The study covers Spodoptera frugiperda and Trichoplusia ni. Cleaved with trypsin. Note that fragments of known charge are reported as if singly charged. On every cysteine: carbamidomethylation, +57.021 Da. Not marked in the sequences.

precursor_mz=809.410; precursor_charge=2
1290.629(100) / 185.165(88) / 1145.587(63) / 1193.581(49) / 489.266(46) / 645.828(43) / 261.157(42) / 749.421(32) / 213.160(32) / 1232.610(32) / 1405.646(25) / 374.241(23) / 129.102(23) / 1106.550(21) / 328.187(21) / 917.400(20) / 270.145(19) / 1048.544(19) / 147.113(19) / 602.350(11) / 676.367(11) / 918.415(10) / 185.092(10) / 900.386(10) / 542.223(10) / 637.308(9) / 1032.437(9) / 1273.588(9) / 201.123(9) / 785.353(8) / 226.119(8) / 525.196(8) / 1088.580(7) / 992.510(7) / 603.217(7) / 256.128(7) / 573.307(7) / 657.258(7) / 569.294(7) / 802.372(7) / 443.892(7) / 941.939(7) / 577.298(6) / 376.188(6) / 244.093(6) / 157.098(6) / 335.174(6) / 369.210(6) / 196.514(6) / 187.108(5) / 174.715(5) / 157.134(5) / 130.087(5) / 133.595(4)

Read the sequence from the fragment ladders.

The precursor is at m/z 809.410, its charge is 2+, and its neutral mass is 1616.805 Da.

From a start of water plus a proton (19.018), the y ions read from the C-terminal end:
y1 147.113: +128.095 = K
y2 261.157: +114.044 = N
y3 374.241: +113.084 = L/I
y4 489.266: +115.025 = D
y5 602.350: +113.084 = L/I
y6 749.421: +147.071 = F
y8 992.510: +243.089 = a gap consistent with D + Q, or E + N, or G + W
y9 1106.550: +114.040 = N
y10 1193.581: +87.031 = S
y11 1290.629: +97.048 = P
y12 1405.646: +115.017 = D
Remaining mass between the last y ion and MH+: 212.17 = a gap consistent with L/I + V

We read the b series from the N-terminus, starting from a proton (1.007):
b2 213.160: +212.153 = a gap consistent with L/I + V
b3 328.187: +115.027 = D

From these steps alone: (212.153 Da)DPSN(243.089 Da)FLDLNK. Each L may be isoleucine.

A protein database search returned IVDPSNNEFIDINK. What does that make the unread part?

212.153 Da is IV, whose residues add up to 212.152.
243.089 Da is NE, whose residues add up to 243.086.
Its calculated mass is 1616.805 Da, and the precursor gives 1616.805.

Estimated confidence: very strong
Fragment matches: 129.102 = y1-H2O; 130.087 = y1-NH3; 147.113 = y1; 157.098 = int(PS-CO); 185.092 = int(PS); 185.165 = a2; 213.160 = b2; 244.093 = int(NE); 261.157 = y2; 328.187 = b3; 374.241 = y3; 376.188 = int(FID); 489.266 = y4; 542.223 = int(PSNNE); 602.350 = y5; 637.308 = y11-NH3++; 645.828 = y11++; 749.421 = y6; 992.510 = y8; 1106.550 = y9; 1193.581 = y10; 1290.629 = y11; 1405.646 = y12